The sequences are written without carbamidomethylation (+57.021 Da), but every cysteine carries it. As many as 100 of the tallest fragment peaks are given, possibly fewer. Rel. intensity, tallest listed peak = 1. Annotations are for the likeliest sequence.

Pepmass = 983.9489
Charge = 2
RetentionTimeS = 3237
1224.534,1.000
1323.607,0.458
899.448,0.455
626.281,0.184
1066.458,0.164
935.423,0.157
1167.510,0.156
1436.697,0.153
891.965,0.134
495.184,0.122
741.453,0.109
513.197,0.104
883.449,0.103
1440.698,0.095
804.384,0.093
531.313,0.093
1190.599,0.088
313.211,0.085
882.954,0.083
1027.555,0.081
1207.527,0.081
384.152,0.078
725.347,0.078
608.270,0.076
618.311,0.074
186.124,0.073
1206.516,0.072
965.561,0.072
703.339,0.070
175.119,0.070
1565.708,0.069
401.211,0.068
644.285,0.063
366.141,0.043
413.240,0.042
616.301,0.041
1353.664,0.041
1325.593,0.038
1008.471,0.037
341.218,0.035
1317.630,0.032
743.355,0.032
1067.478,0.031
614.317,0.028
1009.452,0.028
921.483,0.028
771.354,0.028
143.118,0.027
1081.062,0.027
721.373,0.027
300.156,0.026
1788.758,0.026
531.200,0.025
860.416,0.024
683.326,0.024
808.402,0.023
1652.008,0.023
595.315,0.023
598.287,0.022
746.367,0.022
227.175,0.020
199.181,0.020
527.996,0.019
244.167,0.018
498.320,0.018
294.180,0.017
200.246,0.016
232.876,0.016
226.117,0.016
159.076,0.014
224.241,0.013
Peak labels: 175.119 (y1), 401.211 (y3), 616.301 (y5), 703.339 (y6), 804.384 (y7), 935.423 (y8), 1066.458 (y9), 1167.510 (y10), 1224.534 (y11), 1323.607 (y12), 1436.697 (y13), 1565.708 (y14), 531.200 (b6), 644.285 (b7), 743.355 (b8), 598.287 (y5-H2O), 1206.516 (y11-H2O), 1207.527 (y11-NH3), 384.152 (b5-H2O), 513.197 (b6-H2O), 626.281 (b7-H2O), 725.347 (b8-H2O), 159.076 (a2)
Suggested sequence: EGGGTELVGTMMTSNTPER 99%
Modified residues: none
Elemental formula: C78H131N23O32S2
Monoisotopic mass: 1965.8772 Da
Precursor error: +3.1 ppm
Cleavages seen: 12 of 18
Precursor neutral mass: 1965.883 Da
Order not shown by the fragments: E1-T5, N15-T16, P17-E18

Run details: Sample source (organism): Homo sapiens. Experimental condition: strain: U2OS; treatment: hydroxyurea; time: 24 h; extract: His10-SUMO-2 conjugate purification (denaturing). Digestion protease: trypsin. The peptide ions were fragmented by HCD.